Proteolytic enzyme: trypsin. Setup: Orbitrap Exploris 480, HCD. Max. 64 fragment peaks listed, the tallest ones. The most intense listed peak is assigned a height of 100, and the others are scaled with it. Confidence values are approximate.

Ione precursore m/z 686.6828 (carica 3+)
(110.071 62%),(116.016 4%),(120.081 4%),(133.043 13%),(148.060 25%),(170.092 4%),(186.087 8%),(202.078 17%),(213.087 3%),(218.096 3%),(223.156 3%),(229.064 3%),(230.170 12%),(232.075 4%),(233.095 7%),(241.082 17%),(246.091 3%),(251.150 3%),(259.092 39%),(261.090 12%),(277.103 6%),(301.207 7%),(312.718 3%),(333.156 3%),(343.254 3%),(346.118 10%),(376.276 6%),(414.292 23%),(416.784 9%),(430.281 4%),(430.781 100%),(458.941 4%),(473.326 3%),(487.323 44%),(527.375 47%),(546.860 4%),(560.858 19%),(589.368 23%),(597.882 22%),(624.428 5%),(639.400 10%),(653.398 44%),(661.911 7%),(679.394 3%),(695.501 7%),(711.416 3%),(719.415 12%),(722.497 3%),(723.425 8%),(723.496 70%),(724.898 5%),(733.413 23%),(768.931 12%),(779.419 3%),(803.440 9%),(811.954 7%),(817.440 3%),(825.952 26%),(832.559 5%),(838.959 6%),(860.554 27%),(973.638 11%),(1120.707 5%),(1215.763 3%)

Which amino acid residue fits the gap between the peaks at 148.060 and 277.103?
The step is 129.043; glutamate (E) has residue mass 129.043 and matches it.

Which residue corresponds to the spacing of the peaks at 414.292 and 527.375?
The peaks are 113.083 apart, matching leucine or isoleucine (L/I) with residue mass 113.084.

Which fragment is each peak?
110.071 = imm. H; 120.081 = imm. F; 133.043 = imm. C(cam); 148.060 = y1; 186.087 = int. GQ; 218.096 = int. NM-CO; 223.156 = int. HI-CO; 230.170 = intact tag; 232.075 = int. C(cam)A; 233.095 = int. ME-CO; 246.091 = int. NM; 251.150 = int. HI; 259.092 = y2-H2O; 261.090 = int. ME; 277.103 = y2; 301.207 = b1; 333.156 = int. FGQ; 346.118 = int. GQC(cam); 414.292 = b2; 430.781 = b6^2; 487.323 = b7^2; 527.375 = b3; 560.858 = b8^2; 589.368 = b9^2; 624.428 = b4; 653.398 = b10^2; 695.501 = a5; 723.496 = b5; 724.898 = b11-NH3^2; 733.413 = b11^2; 768.931 = b12^2; 817.440 = b13-NH3^2; 825.952 = b13^2; 832.559 = a6; 860.554 = b6; 973.638 = b7; 1120.707 = b8

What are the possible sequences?
1. (tmt)-AIIPVHIFGQC(cam)ANMEE	0.99

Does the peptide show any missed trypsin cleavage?
None.

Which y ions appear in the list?
y1 and y2.

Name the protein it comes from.
DegT/DnrJ/EryC1/StrS family aminotransferase (EG352_00270, A0AAD0YS62, Chryseobacterium indologenes), residues 128 to 143 (other genes whose proteins hold it: 3).

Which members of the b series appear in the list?
b1, b2, b3, b4, b5, b6, b7, b8, b9, b10, b11, b12 and b13.